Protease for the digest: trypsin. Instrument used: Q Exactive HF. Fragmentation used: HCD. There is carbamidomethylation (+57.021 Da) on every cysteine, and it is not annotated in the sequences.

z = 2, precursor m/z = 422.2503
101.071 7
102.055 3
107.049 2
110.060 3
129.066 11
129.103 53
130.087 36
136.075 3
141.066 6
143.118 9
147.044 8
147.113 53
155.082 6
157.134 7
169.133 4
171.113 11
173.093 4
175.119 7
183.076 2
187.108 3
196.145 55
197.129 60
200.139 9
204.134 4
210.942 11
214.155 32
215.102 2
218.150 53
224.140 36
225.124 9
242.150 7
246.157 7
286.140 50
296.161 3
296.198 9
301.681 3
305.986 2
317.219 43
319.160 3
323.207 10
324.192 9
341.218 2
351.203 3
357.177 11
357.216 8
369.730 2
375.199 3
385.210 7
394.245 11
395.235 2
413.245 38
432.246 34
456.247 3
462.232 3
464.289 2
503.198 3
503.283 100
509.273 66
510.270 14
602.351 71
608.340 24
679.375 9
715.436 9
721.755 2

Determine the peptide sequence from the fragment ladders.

With a charge of 2+, the precursor at m/z 422.2503 amounts to 842.486 Da as a neutral molecule.

y-ion ladder, read starting at the C-terminus, from H2O plus a proton (19.018):
y1 147.113: +128.095 = K
y2 218.150: +71.037 = A
y3 317.219: +99.069 = V
y4 432.246: +115.027 = D
y5 503.283: +71.037 = A
y6 602.351: +99.068 = V
y7 715.436: +113.085 = L/I
From the last y ion to the whole peptide (MH+): 128.06 = Q

b-ion ladder, read starting at the N-terminus, from a single proton (1.007):
b2 242.150: +241.143 = a gap that may be L/I + Q (this step gives no order)
b3 341.218: +99.068 = V

Spectrum assigned to QLVADVAK (calc. 842.486 Da). Note that the steps do not separate L from I.

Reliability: very strong, 99%
Fragment matches:
101.071: a1
129.103: y1-H2O
130.087: y1-NH3
143.118: int VA-CO
147.113: y1
171.113: int VA
187.108: int DV-CO
200.139: y2-H2O
214.155: a2
215.102: int DV
218.150: y2
224.140: b2-H2O
225.124: b2-NH3
242.150: b2
286.140: int VAD
301.681: y6^2
317.219: y3
323.207: b3-H2O
324.192: b3-NH3
341.218: b3
357.177: int ADVA
385.210: int VADV
394.245: b4-H2O
413.245: prec-H2O^2
432.246: y4
503.283: y5
509.273: b5-H2O
602.351: y6
608.340: b6-H2O
679.375: b7-H2O
715.436: y7